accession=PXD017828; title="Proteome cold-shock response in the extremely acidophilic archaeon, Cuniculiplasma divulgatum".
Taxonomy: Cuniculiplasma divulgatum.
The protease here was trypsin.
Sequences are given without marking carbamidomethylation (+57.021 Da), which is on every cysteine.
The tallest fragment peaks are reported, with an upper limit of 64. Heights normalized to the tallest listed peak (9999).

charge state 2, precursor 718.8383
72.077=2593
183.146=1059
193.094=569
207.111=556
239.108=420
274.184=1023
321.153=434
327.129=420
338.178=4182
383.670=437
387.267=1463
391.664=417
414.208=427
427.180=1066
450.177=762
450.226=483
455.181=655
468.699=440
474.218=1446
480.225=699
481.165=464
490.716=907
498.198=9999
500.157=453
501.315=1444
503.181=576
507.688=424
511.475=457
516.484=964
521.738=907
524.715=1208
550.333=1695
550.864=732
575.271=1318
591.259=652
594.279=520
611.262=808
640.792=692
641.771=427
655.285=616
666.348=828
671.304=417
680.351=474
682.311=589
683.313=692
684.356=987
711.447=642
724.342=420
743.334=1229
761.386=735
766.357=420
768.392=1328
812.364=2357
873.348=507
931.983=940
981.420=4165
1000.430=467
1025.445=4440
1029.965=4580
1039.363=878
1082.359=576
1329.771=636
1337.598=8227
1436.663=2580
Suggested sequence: VGMTHVEMVDYR, 99%
Modified residues: none; Formula: C61H97N17O19S2; Calculated monoisotopic mass: 1435.6588 Da; Precursor mass error: +2.3 ppm; Intensity explained: 24%; Source protein: 50S ribosomal protein L3 (CPM_1570, A0A1N5W1G5); Position in protein: 47-58; Protein's organism: Cuniculiplasma divulgatum; Observed mass: 1435.662 Da
Fragment ions:
321.153: y2-NH3
338.178: y2
575.271: y9^2+
640.792: y10^2+
683.313: y5
812.364: y6
1337.598: y11
1436.663: prec